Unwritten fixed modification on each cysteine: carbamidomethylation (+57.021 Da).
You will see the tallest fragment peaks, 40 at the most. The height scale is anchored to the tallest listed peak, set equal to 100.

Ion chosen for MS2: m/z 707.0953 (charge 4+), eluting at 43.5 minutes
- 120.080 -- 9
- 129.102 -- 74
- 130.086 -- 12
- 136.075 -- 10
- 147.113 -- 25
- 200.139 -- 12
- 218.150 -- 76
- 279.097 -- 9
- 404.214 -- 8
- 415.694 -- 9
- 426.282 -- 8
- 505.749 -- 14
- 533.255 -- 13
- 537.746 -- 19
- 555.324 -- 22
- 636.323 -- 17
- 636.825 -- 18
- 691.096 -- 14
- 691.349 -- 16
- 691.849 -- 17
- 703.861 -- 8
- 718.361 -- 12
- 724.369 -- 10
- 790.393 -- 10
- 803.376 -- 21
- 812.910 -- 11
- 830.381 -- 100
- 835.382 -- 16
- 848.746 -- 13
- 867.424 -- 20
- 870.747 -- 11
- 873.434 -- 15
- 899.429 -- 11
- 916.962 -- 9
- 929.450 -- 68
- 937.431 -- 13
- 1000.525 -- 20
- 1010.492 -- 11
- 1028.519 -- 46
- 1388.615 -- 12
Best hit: GRVIECDVVKDYAFVHM(+15.99)EKEADAK
Confidence: near certain
Modifications: oxidation on M17
Calculated monoisotopic mass: 2824.3524 Da
Mass error: -0.1 ppm
Intensity explained: 88%
Bonds covered: 14 of 23
Protein match: RNA-binding protein 14 (RBM14, Q96PK6)
Position in protein: 103-126
Taxon: Homo sapiens
Precursor neutral mass: 2824.352 Da
Order not fixed by the main ion series: G1-I4, C6-D7, Y12-V15, E18-K19, A21-D22
Peak annotations: {"b7": 830.381, "y2": 218.150, "y1-H2O": 129.102, "b8": 929.450, "b9": 1028.519, "y1": 147.113, "b5": 555.324, "y14-CH4SO^2+": 803.376, "a9": 1000.525, "y15-CH4SO^2+": 867.424, "y9^2+": 537.746, "b11^2+ isotope": 636.825, "b11^2+": 636.323, "p-CH4SO^4+ isotope": 691.349, "y14^2+": 835.382, "y8-CH4SO": 873.434, "y9-CH4SO^2+": 505.749, "p-CH4SO^4+": 691.096, "y8": 937.431, "y5": 533.255, "y1-NH3": 130.086, "y2-H2O": 200.139, "y9-CH4SO": 1010.492, "y15^2+": 899.429, "y7": 790.393, "imm. Y": 136.075, "imm. F": 120.080, "internal DY": 279.097, "b7^2+": 415.694, "y4": 404.214, "b4": 426.282}

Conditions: Material from Homo sapiens was analysed. The digest was prepared with trypsin. Fragmentation was carried out by HCD.